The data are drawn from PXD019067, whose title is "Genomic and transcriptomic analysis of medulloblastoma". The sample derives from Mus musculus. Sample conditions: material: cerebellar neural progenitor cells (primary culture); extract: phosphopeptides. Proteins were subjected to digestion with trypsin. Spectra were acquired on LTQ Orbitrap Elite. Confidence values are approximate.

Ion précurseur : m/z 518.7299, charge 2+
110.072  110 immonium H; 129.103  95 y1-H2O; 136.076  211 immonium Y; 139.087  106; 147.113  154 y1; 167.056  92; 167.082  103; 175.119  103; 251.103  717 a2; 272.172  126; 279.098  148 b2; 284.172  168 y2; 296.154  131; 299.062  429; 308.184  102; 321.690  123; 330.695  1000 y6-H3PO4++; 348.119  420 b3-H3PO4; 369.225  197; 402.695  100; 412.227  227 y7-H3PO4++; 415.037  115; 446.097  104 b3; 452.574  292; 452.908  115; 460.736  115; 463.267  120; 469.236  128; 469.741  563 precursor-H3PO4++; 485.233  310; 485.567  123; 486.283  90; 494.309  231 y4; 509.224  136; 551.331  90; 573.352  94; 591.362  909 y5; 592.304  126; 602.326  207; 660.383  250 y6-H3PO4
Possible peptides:
1. DYS[+79.9663]PPLHK 99%
Theoretical neutral mass: 1035.4427 Da; Bond coverage: 5 of 7; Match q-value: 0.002; Precursor neutral mass: 1035.445 Da; Order not fixed by the main ion series: D1-Y2, P5-L6